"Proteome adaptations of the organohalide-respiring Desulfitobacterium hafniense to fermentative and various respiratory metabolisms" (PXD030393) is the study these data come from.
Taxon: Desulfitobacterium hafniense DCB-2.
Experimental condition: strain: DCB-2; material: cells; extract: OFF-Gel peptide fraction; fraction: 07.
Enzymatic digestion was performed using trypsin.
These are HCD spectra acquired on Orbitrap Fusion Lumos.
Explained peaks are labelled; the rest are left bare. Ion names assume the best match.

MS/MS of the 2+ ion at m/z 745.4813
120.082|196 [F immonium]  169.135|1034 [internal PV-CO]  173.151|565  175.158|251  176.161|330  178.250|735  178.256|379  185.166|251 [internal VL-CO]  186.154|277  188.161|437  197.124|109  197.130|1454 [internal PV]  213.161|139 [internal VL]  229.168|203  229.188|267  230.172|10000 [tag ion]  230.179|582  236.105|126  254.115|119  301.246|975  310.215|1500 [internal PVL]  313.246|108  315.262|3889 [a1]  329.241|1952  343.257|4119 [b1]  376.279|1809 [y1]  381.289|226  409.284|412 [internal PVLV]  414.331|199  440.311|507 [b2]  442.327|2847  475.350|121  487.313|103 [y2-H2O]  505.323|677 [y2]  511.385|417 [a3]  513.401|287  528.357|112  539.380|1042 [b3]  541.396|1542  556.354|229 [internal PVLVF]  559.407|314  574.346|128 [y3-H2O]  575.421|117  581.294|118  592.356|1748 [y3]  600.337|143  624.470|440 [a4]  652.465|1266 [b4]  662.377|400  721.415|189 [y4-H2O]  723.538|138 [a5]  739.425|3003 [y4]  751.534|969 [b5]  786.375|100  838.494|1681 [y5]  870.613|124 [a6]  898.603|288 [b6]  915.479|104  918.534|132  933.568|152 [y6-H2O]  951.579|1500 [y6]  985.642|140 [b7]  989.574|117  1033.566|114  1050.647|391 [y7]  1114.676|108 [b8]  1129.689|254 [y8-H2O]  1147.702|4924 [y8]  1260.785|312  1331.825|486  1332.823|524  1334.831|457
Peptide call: (+229.16)-LPVLVFSEK(+229.16)
Estimated confidence: near certain
Monoisotopic mass: 1488.9321 Da | Error: +10.7 ppm | Matched intensity: 74% | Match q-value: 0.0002 | Protein: RQC domain-containing protein (Dhaf_3918, B8FSE5) | Organism: Desulfitobacterium hafniense | Neutral mass: 1488.948 Da